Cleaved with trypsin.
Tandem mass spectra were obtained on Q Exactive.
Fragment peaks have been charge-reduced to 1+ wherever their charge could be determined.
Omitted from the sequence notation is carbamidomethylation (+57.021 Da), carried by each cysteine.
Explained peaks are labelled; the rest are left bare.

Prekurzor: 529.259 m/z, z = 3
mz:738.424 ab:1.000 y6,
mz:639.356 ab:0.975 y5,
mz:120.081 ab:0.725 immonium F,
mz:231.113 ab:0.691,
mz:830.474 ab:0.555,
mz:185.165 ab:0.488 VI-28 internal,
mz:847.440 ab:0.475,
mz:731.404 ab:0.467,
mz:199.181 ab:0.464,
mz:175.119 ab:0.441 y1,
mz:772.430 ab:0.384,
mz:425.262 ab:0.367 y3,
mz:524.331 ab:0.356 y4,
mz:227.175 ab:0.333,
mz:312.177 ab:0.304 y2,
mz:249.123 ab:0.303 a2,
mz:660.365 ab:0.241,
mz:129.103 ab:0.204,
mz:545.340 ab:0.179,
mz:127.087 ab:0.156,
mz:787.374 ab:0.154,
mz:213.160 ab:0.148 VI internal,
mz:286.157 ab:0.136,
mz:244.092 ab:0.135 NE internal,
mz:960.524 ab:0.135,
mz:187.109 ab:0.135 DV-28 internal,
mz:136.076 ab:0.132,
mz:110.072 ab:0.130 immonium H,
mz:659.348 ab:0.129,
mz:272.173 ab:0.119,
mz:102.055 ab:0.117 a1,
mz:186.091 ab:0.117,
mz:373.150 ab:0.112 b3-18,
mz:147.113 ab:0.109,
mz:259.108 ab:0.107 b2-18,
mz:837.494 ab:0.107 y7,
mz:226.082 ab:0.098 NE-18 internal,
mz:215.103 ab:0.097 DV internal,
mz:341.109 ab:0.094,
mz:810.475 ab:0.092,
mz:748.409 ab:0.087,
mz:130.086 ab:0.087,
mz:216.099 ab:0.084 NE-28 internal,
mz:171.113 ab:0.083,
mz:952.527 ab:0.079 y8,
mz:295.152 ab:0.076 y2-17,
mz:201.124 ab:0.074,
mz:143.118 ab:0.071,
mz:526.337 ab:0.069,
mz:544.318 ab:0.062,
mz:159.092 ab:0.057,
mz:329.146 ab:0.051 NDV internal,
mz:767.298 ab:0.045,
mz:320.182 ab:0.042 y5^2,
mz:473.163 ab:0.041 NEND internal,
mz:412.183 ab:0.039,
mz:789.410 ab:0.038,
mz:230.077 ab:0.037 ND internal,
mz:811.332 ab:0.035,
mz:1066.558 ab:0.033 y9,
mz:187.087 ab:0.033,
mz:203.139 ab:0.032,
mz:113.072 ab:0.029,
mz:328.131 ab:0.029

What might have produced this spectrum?
EFNENDVVDVIHR
Confidence: 99%
Not ruled out: nothing close

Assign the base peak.
The peak at m/z 738.424 comes from y6, that is, the last 6 residues (VDVIHR), charge 1+.